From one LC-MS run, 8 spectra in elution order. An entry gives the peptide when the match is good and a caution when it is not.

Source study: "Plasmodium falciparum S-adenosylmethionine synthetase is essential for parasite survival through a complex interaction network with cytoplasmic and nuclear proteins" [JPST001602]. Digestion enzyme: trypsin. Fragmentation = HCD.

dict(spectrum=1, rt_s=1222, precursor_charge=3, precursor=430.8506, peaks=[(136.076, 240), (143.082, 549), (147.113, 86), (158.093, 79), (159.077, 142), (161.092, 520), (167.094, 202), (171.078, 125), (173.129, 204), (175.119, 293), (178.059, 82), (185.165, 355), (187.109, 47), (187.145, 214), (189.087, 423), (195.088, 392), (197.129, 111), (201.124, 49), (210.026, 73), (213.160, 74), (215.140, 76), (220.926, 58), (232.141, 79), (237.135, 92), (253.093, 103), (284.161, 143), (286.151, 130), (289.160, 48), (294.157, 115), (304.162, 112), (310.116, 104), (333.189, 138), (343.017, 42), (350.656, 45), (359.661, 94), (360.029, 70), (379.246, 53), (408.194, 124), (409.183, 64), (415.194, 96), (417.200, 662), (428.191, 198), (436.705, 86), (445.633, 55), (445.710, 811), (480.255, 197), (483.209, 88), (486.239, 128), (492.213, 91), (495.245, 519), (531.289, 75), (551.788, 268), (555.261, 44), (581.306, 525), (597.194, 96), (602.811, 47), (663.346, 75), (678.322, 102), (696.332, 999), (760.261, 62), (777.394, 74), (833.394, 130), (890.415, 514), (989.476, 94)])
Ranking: no confident match

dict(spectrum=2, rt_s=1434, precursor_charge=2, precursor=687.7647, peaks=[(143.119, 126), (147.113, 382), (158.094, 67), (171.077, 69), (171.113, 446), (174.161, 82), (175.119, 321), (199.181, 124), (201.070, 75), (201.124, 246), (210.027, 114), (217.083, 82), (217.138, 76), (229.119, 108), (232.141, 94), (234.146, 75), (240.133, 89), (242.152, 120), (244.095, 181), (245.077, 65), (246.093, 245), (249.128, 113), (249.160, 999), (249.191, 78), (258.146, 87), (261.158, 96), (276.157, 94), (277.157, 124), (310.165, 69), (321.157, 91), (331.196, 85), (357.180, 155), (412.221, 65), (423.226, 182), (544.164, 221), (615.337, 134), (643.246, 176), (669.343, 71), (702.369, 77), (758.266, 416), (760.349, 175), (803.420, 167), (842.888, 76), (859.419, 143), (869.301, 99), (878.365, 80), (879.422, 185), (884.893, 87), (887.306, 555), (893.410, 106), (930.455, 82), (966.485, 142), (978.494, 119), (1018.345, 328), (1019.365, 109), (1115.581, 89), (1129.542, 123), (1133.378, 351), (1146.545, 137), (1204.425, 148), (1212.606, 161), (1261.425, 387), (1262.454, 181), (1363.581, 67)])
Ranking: unassigned

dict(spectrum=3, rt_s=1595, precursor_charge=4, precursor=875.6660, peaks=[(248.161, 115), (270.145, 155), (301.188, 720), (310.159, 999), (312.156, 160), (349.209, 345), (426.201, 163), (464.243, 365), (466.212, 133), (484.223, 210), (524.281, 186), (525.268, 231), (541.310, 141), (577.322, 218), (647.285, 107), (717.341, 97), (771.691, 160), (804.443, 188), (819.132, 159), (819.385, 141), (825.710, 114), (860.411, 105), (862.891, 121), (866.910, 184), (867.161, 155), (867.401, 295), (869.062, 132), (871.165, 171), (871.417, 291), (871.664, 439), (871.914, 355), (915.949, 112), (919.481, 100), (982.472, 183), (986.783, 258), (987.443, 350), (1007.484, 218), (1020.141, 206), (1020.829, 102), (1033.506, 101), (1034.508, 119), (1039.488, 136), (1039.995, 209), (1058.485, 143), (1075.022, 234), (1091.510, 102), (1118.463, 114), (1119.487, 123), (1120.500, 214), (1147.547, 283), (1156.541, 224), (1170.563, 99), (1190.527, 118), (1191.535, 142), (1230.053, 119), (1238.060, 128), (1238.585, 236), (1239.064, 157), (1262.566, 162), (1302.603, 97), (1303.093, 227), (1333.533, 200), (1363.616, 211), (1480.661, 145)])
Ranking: no reliable match

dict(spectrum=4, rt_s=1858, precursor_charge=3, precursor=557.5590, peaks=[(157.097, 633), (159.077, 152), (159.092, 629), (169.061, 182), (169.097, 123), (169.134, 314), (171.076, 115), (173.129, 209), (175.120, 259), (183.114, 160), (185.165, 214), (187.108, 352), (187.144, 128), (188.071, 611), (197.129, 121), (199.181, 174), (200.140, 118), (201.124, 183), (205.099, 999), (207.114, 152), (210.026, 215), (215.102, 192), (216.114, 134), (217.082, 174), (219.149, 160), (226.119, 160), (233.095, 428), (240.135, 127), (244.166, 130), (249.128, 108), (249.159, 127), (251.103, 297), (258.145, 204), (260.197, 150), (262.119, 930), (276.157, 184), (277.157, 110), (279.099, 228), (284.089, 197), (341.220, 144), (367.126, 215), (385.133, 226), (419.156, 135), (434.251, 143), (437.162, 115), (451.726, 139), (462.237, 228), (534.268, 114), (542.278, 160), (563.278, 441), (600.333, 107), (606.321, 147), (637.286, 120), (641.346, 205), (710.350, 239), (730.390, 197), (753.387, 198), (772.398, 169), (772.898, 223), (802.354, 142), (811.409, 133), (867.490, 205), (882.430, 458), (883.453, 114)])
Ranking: unidentified

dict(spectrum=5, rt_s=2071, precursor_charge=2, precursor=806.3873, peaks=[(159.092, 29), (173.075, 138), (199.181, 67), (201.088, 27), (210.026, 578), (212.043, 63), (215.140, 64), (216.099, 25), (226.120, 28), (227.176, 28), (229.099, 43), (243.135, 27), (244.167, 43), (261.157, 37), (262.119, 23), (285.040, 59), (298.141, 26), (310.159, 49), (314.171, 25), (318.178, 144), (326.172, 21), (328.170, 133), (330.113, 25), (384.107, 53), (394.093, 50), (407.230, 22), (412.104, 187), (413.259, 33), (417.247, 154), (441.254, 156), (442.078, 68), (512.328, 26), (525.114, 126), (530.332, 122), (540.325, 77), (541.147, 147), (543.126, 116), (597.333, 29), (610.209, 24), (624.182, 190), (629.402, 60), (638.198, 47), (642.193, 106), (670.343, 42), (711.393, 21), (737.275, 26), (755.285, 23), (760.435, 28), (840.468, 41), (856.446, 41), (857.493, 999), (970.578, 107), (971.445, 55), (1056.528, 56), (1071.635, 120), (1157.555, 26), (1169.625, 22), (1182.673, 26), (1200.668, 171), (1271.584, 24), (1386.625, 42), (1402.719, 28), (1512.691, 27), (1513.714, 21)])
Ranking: none found

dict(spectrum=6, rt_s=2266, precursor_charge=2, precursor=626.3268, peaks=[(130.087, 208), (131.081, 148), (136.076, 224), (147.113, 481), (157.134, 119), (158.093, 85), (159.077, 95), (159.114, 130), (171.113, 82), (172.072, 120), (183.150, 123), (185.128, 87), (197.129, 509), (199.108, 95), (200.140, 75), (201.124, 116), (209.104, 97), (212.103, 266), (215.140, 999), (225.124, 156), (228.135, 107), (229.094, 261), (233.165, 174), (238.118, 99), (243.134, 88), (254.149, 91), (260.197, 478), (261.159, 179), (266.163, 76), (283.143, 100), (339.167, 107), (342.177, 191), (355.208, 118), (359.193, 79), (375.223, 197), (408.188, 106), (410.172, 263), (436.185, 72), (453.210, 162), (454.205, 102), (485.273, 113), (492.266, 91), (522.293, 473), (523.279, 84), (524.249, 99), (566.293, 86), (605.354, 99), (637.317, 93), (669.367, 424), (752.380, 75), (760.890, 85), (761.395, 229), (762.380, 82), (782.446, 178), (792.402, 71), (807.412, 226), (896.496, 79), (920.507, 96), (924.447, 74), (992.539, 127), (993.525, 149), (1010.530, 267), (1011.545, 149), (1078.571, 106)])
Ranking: unidentified
Several fragments fit a peptide of similar m/z: KVADALTNAVAHVDDMPNALSALSDLHAHK (5+), giving y1 147.11, y3 355.21, b5 485.27, y4 492.27, y5 605.35, y7 807.41, y10 1078.57

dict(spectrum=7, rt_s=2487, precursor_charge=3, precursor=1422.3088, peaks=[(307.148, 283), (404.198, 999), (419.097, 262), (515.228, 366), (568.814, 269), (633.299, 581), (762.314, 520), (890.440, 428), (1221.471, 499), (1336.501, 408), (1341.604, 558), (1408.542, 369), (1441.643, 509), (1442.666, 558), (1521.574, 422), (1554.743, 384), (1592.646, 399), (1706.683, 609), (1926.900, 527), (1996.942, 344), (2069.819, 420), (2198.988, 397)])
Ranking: unknown

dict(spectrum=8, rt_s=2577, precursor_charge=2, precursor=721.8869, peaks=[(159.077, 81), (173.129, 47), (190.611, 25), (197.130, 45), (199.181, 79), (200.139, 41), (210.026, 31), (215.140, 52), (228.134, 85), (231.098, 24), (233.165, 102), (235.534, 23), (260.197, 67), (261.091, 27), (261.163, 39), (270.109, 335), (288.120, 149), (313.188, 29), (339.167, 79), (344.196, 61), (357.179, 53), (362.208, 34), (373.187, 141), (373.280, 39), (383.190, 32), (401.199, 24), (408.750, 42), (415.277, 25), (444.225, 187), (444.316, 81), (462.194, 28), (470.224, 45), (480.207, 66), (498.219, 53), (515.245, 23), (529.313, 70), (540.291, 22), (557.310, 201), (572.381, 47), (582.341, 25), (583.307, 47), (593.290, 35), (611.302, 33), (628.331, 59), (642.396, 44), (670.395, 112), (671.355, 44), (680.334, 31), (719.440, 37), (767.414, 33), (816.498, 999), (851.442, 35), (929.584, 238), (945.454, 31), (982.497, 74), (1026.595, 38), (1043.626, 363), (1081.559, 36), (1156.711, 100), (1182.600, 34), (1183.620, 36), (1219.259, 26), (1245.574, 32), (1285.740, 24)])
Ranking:
#1 FLTVMESFLIDK | toss-up
Peak labels: {"233.17": "a2", "261.16": "b2", "344.20": "b3-18", "362.21": "b3", "851.44": "y7", "982.50": "y8", "1081.56": "y9", "1182.60": "y10"}
Probably co-isolated: GTELNLPFQALLK (2+), giving b2 159.08, y2 260.20, b3 288.12, y3 373.28, y4 444.32, b5 515.25, y5 572.38, b6 628.33, y7 816.50, y8 929.58, y9 1043.63, y10 1156.71